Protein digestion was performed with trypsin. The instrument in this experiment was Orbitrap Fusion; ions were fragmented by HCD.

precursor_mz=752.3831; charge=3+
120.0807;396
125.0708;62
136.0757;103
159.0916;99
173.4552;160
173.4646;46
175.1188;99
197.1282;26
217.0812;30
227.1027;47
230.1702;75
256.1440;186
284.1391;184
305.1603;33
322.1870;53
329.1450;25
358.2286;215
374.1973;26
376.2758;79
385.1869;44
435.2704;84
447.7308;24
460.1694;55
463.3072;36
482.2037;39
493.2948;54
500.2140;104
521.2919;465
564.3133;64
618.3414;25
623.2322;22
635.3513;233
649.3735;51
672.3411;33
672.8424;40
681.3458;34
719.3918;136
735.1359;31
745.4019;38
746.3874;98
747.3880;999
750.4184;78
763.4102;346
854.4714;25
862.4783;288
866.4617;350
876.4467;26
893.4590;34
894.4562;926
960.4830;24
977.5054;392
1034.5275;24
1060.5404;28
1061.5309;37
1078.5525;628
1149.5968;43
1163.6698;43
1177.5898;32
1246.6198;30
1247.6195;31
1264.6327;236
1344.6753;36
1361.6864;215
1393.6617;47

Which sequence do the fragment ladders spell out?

The 3+ precursor at m/z 752.3831 corresponds to a neutral mass of 2254.127 Da.

Take water plus a proton (19.018) as the start and read the y series from the C-terminus:
y1 175.1188: +156.1010 = R
y2 322.1870: +147.0682 = F
y3 435.2704: +113.0834 = L/I
y4 564.3133: +129.0429 = E
y5 635.3513: +71.0380 = A
y6 763.4102: +128.0589 = Q
y7 862.4783: +99.0681 = V
y8 977.5054: +115.0271 = D
y9 1078.5525: +101.0471 = T
y10 1264.6327: +186.0802 = W
y11 1361.6864: +97.0537 = P
Difference between MH+ and the last y ion: 893.45 = a gap, left open

Beginning at a proton (1.007), read the b ions from the N-terminus:
b1 358.2286: +357.2213 = Q with the terminal +229.16
b2 521.2919: +163.0633 = Y
b3 618.3414: +97.0495 = P
b4 747.3880: +129.0466 = E
b5 894.4562: +147.0682 = F
b7 1177.5898: +283.1336 = possibly P + W (order not shown)
b9 1393.6617: +216.0719 = possibly D + T, or E + S (order not shown)

matched_peptide = (tmt)-QYPEFPWTDVQAEIFR; calculated_mass = 2254.126 Da. Note that the steps do not separate L from I.

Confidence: 0.99
Peak assignments: y(1) +R at 175.1188; y(2) +F at 322.1870; y(3) +I at 435.2704; y(4) +E at 564.3133; y(5) +A at 635.3513; y(6) +Q at 763.4102; y(7) +V at 862.4783; y(8) +D at 977.5054; y(9) +T at 1078.5525; y(10) +W at 1264.6327; y(11) +P at 1361.6864; y(11)++ at 681.3458; b(1) +(tmt)-Q at 358.2286; b(2) +Y at 521.2919; b(3) +P at 618.3414; b(4) +E at 747.3880; b(5) +F at 894.4562; b(7) +PW at 1177.5898; b(9) +TD at 1393.6617; y(2)-NH3 at 305.1603; y(6)-H2O at 745.4019; y(8)-NH3 at 960.4830; y(9)-H2O at 1060.5404; y(9)-NH3 at 1061.5309; y(10)-H2O at 1246.6198; y(11)-H2O++ at 672.3411; b(5)-H2O at 876.4467; a(2) at 493.2948; a(4) at 719.3918; a(5) at 866.4617; a(7) at 1149.5968; TD internal at 217.0812; PE internal at 227.1027; PW-CO internal at 256.1440; PW internal at 284.1391; QAE internal at 329.1450; PWT internal at 385.1869; PWTD internal at 500.2140; immonium F at 120.0807; immonium Y at 136.0757; immonium W at 159.0916; tag ion at 230.1702; y(11)-H2O++ isotope at 672.8424; y(10)-H2O isotope at 1247.6195